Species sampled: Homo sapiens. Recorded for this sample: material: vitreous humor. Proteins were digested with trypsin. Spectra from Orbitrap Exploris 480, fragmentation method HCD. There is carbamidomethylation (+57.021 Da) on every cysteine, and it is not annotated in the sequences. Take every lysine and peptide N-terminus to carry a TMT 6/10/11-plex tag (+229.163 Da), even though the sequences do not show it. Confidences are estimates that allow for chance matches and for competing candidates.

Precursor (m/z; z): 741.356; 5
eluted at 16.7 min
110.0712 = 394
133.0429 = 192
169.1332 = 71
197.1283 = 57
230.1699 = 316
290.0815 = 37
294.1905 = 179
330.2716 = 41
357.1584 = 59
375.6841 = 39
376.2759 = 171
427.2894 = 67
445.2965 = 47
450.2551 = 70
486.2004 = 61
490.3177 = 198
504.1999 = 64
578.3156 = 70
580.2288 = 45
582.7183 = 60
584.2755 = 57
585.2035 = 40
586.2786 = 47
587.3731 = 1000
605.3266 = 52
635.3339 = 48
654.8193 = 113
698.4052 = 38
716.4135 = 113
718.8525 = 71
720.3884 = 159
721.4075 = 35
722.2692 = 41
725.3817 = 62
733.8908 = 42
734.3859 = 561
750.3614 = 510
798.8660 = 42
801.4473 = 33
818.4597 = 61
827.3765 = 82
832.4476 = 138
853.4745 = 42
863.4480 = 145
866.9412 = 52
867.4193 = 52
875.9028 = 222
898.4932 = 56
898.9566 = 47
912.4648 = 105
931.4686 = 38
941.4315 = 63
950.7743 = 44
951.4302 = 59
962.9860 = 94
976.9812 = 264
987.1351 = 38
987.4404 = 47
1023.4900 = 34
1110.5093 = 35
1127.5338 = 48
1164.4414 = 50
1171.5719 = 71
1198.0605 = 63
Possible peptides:
1) GYQGDLCSKPVCEPGCGAHGTCHEPNK | 99%
Modifications: only the fixed ones
Formula: C146[13C]12H247N42[15N]3O49S4
Calculated monoisotopic mass: 3701.7416 Da
Bonds covered: 21 of 26
Protein match: Wnt inhibitory factor 1 (WIF1, Q9Y5W5)
Organism: Homo sapiens
Ion assignments:
  110.0712 imm H
  133.0429 imm C(cam)
  169.1332 PV-CO internal
  197.1283 PV internal
  230.1699 cleaved tag
  290.0815 CE internal
  294.1905 y3++
  357.1584 PVC internal
  376.2759 y1
  427.2894 SK-H2O internal
  445.2965 SK internal
  450.2551 b2
  486.2004 PVCE internal
  490.3177 y2
  578.3156 b3
  580.2288 PGCGAH internal
  584.2755 y14+++
  587.3731 y3
  605.3266 CSK internal
  635.3339 b4
  654.8193 y9++
  698.4052 y4-H2O
  716.4135 y4
  718.8525 y11++
  725.3817 b9-H2O++
  734.3859 b9++
  750.3614 b5
  798.8660 y12++
  827.3765 y13++
  832.4476 b11++
  853.4745 y5
  863.4480 b6
  875.9028 y14++
  912.4648 b12++
  950.7743 b22+++
  976.9812 b13++
  1023.4900 b7
  1110.5093 b8
  1171.5719 y8
  1198.0605 b18++